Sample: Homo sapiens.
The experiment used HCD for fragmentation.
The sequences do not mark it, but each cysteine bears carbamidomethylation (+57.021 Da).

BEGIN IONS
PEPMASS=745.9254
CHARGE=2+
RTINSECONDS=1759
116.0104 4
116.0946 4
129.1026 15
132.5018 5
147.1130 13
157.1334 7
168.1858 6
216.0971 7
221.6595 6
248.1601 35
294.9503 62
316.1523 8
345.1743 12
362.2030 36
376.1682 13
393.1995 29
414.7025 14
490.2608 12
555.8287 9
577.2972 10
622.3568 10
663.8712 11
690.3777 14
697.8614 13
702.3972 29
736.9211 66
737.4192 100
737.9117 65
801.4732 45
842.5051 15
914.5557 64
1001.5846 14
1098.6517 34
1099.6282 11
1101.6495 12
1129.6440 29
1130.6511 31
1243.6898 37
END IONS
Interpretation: [+42.0106]-GHRPVLVLSQNTK
How sure: 0.99
Close rivals: none close
Modified residues: acetylation on the N-terminus | Formula: C65H111N21O19 | Share of listed intensity explained: 72% | Protein: T-complex protein 1 subunit gamma (CCT3, P49368) | Position in protein: 3-15 | Precursor neutral mass: 1489.836 Da | Stretches of unproven order: G1-R3, P4-L6
Identified fragments:
mz,ion
147.1130,y1
248.1601,y2
362.2030,y3
577.2972,y5
690.3777,y6
1098.6517,y10
393.1995,b3
702.3972,b6
801.4732,b7
914.5557,b8
1001.5846,b9
1129.6440,b10
1243.6898,b11
129.1026,y1-H2O
345.1743,y3-NH3
376.1682,b3-NH3
663.8712,b12-H2O++
1101.6495,a10
736.9211,p-H2O++
737.4192,p-NH3++
216.0971,internal-SQ
1130.6511,b10 M+1